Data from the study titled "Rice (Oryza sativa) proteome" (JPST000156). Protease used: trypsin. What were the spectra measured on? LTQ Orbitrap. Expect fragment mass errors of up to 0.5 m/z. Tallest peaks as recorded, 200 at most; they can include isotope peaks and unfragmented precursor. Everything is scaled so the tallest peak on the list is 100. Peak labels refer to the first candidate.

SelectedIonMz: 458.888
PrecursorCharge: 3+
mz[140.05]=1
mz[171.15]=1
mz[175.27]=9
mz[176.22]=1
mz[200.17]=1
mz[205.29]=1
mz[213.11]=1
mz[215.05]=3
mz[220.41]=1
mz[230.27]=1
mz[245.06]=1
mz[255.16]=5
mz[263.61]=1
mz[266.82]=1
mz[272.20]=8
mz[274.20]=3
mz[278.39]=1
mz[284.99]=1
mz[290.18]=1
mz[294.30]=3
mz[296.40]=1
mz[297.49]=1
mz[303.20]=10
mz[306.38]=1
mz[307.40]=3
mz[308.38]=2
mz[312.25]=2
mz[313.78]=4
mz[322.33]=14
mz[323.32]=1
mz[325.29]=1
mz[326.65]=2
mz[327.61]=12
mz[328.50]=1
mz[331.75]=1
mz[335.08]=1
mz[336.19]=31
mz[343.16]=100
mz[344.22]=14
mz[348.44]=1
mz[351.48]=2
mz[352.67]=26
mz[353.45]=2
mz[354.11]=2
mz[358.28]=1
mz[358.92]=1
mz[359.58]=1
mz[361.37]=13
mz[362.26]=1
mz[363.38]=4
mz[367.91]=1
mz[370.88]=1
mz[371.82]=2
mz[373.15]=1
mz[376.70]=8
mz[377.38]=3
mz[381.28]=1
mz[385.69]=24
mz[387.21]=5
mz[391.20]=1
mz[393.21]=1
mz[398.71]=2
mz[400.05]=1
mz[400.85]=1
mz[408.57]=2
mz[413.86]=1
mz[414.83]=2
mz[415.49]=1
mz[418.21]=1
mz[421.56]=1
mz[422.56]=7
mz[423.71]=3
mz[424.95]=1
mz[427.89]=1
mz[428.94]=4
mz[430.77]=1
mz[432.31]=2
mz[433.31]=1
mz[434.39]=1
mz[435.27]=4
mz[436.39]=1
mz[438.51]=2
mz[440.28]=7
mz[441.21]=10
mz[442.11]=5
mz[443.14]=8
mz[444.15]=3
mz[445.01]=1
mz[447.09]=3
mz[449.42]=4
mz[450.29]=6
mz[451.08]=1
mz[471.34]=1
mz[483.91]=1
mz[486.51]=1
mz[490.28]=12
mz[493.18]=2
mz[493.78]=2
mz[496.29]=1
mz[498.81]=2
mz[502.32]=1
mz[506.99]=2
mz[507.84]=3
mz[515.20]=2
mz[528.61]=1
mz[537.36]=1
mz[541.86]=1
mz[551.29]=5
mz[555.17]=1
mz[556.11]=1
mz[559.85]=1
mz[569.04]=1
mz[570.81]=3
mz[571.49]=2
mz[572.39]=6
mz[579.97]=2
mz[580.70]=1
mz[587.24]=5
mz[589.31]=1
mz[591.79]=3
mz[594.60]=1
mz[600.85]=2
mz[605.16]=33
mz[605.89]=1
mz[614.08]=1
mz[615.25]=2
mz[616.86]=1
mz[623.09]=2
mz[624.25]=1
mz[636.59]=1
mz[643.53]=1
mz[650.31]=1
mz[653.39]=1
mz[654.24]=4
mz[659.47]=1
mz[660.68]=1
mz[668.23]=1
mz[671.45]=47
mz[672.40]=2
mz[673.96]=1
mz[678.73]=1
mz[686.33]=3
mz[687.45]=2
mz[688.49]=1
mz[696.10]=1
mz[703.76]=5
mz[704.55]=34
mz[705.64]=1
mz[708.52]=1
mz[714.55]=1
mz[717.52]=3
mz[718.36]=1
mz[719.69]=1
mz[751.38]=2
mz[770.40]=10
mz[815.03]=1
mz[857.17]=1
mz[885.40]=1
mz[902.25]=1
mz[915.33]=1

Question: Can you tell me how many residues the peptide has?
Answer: Length: 12 residues.

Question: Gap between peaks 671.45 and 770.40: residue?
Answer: The two peaks differ by 98.95; this matches valine (V), residue mass 99.07.

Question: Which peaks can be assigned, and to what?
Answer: y1 +R at 175.27, y2 +V at 274.20, y3 +S at 361.37, y4 +E at 490.28, y5 +D at 605.16, y5^2+ at 303.20, y6 +V at 704.55, y6^2+ at 352.67, b2 +DR at 272.20, b3 +D at 387.21, b5 +QG at 572.39, b6 +V at 671.45, b6^2+ at 336.19, b7 +V at 770.40, b7^2+ at 385.69, b8^2+ +D at 443.14, b9^2+ +E at 507.84, b7-H2O^2+ at 376.70, y3 isotope at 362.26, b6 isotope at 672.40, y6 isotope at 705.64

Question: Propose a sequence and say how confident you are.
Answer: DRDQGVVDESVR (firm, 99%)

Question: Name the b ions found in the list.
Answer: b2, b3, b5, b6, b7, b8 and b9.

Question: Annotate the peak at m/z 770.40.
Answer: Ion b7 is the peak at m/z 770.40: the first 7 residues (DRDQGVV), charge 1+.

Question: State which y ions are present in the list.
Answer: y1, y2, y3, y4, y5 and y6.